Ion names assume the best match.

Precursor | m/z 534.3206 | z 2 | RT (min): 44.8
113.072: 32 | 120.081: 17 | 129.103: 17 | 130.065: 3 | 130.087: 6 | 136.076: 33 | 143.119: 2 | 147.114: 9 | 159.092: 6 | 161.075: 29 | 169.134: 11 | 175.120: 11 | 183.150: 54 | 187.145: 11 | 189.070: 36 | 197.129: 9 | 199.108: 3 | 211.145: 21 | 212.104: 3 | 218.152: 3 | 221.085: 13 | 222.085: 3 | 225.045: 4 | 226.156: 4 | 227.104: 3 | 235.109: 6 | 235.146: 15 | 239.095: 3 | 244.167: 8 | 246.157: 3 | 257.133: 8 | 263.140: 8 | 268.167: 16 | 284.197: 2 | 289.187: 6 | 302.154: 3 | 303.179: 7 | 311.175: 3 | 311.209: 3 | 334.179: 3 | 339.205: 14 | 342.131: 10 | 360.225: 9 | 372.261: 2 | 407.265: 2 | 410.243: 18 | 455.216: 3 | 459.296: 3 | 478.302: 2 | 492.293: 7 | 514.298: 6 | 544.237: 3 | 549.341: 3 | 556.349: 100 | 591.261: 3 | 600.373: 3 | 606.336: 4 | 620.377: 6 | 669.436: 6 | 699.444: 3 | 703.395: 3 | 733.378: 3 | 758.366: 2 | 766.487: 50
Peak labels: y1 +K at 147.11; y2 +A at 218.15; y3 +A at 289.19; y4 +A at 360.23; y5 +V at 459.30; y6 +P at 556.35; y7 +I at 669.44; y8 +P at 766.49; b2 +GM at 189.07; b3 +L at 302.15; y1-H2O at 129.10; y1-NH3 at 130.09; a2 at 161.08; int(PVA) at 268.17; int(PVAA) at 339.21; int(PIPV) at 407.27; int(PVAAA) at 410.24; int(PIPVA) at 478.30; int(PIPVAA) at 549.34
Leading candidate: GMLPIPVAAAK [confident]
Formula: C49H86N12O12S
Calculated mass: 1066.6209 Da
Bond coverage: 9 of 10
Species: Homo sapiens
Order not shown by the fragments: G1-M2

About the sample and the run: Source organism: Homo sapiens. Protein cleavage by trypsin. Fragmentation mode: HCD.